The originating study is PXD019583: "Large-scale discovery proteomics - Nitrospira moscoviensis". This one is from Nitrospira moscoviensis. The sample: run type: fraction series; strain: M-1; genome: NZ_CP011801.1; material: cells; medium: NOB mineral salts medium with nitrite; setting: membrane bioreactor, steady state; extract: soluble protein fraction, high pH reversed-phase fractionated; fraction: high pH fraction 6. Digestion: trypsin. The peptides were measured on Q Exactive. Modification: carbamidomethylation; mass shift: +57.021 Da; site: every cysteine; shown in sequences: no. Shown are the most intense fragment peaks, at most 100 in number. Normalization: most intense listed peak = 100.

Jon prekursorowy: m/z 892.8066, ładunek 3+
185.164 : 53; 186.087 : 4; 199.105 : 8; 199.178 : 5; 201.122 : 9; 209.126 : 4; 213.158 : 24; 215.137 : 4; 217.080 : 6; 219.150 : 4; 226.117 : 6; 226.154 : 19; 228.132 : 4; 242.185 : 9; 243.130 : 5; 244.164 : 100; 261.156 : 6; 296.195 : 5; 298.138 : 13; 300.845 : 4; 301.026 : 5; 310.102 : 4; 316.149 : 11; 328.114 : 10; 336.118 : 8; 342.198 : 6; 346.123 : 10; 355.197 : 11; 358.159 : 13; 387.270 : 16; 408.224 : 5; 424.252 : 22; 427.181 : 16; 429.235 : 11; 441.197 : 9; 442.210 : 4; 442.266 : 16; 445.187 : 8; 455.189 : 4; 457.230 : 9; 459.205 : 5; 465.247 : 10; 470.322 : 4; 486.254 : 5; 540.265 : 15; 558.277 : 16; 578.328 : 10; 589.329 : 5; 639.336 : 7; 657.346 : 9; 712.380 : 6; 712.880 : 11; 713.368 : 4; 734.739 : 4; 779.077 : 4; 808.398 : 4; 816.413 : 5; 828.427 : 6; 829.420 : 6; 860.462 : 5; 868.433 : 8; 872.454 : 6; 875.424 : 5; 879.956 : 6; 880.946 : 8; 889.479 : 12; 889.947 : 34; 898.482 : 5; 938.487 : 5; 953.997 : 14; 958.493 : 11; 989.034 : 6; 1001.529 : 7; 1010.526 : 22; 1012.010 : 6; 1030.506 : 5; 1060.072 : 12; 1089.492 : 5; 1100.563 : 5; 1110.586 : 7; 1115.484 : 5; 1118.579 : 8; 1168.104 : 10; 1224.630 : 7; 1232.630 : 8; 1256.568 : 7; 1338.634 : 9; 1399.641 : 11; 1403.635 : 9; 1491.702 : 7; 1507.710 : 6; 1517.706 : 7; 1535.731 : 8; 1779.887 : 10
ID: VLEDTVLKPEETRVETFTFPTPK
Match probability: 0.99
PTMs: none
Elemental formula: C122H194N28O39
Calculated mass: 2675.4058 Da
Error: -2.9 ppm
Share of listed intensity explained: 62%
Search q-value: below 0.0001
From protein: Cytochrome c-552/4 domain-containing protein (NITMOv2_3614, A0A0K2GGD7)
Location: 356-378
Precursor neutral mass: 2675.398 Da
Order not shown by the fragments: V1-L2, P9-E11, T12-E15, T16-T18, P20-T21, P22-K23
Labelled peaks:
| m/z | ion |
|---|---|
| 185.164 | a2 |
| 199.105 | PT internal |
| 201.122 | TV internal |
| 213.158 | b2 |
| 217.080 | DT internal |
| 226.154 | y2-H2O |
| 242.185 | LK internal |
| 244.164 | y2 |
| 298.138 | DTV-H2O internal |
| 316.149 | DTV internal |
| 328.114 | EDT-H2O internal |
| 342.198 | b3 |
| 346.123 | EDT internal |
| 355.197 | KPE internal |
| 358.159 | LED internal |
| 424.252 | y4-H2O |
| 429.235 | a4 |
| 442.266 | y4 |
| 445.187 | EDTV internal |
| 457.230 | b4 |
| 459.205 | LEDT internal |
| 540.265 | b5-H2O |
| 558.277 | b5 |
| 589.329 | y5 |
| 639.336 | b6-H2O |
| 657.346 | b6 |
| 712.380 | y12²⁺ |
| 712.880 | y12²⁺ isotope |
| 779.077 | y20³⁺ |
| 880.946 | y15-H2O²⁺ |
| 889.947 | y15²⁺ |
| 938.487 | y8 |
| 953.997 | y16²⁺ |
| 1001.529 | y17-H2O²⁺ |
| 1010.526 | y17²⁺ |
| 1060.072 | y18²⁺ |
| 1110.586 | y19²⁺ |
| 1168.104 | y20²⁺ |
| 1232.630 | y21²⁺ |